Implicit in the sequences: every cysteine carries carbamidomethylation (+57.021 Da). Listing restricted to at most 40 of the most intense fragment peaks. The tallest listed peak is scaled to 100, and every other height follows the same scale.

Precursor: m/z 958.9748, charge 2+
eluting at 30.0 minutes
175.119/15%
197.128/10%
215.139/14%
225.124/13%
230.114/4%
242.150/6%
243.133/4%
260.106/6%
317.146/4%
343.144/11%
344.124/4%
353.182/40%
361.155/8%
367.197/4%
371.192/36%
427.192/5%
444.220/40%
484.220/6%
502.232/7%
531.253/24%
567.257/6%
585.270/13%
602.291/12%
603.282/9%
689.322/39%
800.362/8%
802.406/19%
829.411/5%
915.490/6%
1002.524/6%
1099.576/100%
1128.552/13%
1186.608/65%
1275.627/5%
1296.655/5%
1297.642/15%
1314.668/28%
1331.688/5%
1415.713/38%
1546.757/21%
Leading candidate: EIQMTQSPSLLSASPGDR
Confidence: confident
Not ruled out: none close
Modified residues: none | Chemical formula: C79H133N23O30S | Intensity explained: 92% | Bond coverage: 14 of 17 | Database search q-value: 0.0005 | Cleavage: one end was not made by the enzyme | Order not fixed by the main ion series: E1-I2, P15-D17
Peak annotations:
175.119/15% <y1>
197.128/10% <?>
215.139/14% <a2>
225.124/13% <b2-H2O>
230.114/4% <TQ internal>
242.150/6% <IQ internal>
243.133/4% <b2>
260.106/6% <QM internal>
317.146/4% <TQS internal>
343.144/11% <QMT-H2O internal>
344.124/4% <?>
353.182/40% <b3-H2O>
361.155/8% <QMT internal>
367.197/4% <?>
371.192/36% <b3>
427.192/5% <y4-NH3>
444.220/40% <y4>
484.220/6% <b4-H2O>
502.232/7% <b4>
531.253/24% <y5>
567.257/6% <?>
585.270/13% <b5-H2O>
602.291/12% <y6>
603.282/9% <b5>
689.322/39% <y7>
800.362/8% <b7-H2O>
802.406/19% <y8>
829.411/5% <?>
915.490/6% <y9>
1002.524/6% <y10>
1099.576/100% <y11>
1128.552/13% <?>
1186.608/65% <y12>
1275.627/5% <?>
1296.655/5% <y13-H2O>
1297.642/15% <b12-H2O>
1314.668/28% <y13>
1331.688/5% <?>
1415.713/38% <y14>
1546.757/21% <y15>

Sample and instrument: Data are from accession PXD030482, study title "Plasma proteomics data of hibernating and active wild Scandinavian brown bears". Organism: Ursus arctos arctos. The sample: material: blood plasma (EDTA); extract: 50K MWCO filter permeate. Protease for the digest: trypsin. These are HCD spectra acquired on Q Exactive HF.